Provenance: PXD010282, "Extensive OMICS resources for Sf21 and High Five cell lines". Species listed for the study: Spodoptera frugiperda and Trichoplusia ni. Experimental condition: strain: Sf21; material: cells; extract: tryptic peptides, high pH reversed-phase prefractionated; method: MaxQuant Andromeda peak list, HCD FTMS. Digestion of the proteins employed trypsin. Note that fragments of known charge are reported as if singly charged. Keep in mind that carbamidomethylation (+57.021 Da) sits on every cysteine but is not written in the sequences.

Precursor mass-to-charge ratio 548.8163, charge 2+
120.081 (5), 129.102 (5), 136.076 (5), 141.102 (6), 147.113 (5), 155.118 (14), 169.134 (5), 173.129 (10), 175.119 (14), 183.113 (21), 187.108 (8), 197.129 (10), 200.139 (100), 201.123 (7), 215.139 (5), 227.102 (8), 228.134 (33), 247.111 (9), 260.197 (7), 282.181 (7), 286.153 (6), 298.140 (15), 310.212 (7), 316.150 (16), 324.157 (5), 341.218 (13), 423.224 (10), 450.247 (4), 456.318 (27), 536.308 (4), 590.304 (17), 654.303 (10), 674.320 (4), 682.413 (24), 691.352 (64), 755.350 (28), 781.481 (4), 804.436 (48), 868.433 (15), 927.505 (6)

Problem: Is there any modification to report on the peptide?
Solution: None to report.

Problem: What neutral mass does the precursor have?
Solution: 1095.618 Da, found by subtracting 1.00728 from the m/z and multiplying the difference by 2.

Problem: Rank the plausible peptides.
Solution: LSDVPEPVIK 99%

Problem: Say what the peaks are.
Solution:
129.102	y1-H2O
147.113	y1
173.129	a2
183.113	b2-H2O
201.123	b2
260.197	y2
298.140	b3-H2O
310.212	int PVI
316.150	b3
324.157	int PEP
423.224	int VPEP
456.318	y4
536.308	int PEPVI
682.413	y6
781.481	y7

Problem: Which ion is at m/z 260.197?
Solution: m/z 260.197 represents y2, namely the last 2 residues (IK), charge 1+.

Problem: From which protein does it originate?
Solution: Uncharacterized protein LOC118276713 (LOC118276713, A0A9R0EQH3, Spodoptera frugiperda), residues 543 to 552 (not unique: other genes encoding it, 1).